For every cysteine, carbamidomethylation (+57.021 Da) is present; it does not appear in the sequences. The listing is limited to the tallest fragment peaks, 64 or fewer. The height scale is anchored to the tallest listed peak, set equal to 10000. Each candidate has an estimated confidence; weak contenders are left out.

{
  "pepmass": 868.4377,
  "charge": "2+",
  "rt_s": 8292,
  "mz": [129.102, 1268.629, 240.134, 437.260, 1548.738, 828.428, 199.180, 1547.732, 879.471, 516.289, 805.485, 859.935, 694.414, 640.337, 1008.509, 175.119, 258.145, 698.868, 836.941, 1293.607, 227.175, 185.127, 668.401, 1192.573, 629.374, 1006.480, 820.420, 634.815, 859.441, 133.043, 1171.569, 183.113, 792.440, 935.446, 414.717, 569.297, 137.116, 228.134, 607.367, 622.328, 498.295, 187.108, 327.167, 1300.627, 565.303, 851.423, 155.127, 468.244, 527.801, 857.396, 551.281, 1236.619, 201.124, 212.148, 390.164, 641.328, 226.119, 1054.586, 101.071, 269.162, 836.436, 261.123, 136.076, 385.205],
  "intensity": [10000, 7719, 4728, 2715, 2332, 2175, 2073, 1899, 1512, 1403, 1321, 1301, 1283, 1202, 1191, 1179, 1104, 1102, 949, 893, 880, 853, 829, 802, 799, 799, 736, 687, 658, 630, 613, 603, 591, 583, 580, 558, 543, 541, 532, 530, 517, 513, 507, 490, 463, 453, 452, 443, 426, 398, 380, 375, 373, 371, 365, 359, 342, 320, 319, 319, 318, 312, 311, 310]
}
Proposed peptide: [Gln->pyro-Glu]-QVEKPYESYIGANVR (0.99)
Mods: cyclisation to pyroglutamate on the N-terminus
Molecular formula: C78H118N20O25
Monoisotopic mass: 1734.8577 Da
Precursor error: +1.8 ppm
Intensity explained: 31%
From protein: Vacuolar protein sorting-associated protein 26A (VPS26A, O75436)
Protein positions: 113-127
Measured neutral mass: 1734.861 Da
Annotated peaks: 175.119: y(1)+, 516.289: y(5)+, 629.374: y(6)+, 792.440: y(7)+, 879.471: y(8)+, 1008.509: y(9)+, 1171.569: y(10)+, 1268.629: y(11)+, 634.815: y(11)++, 698.868: y(12)++, 468.244: b(4)+, 565.303: b(5)+, 857.396: b(7)+, 183.113: a(2)+, 859.441: prec-H2O++, 859.935: prec-NH3++, 390.164: PYE internal, 101.071: imm(Q), 136.076: imm(Y)

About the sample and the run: The sample comes from Homo sapiens. The spectra were recorded with HCD fragmentation.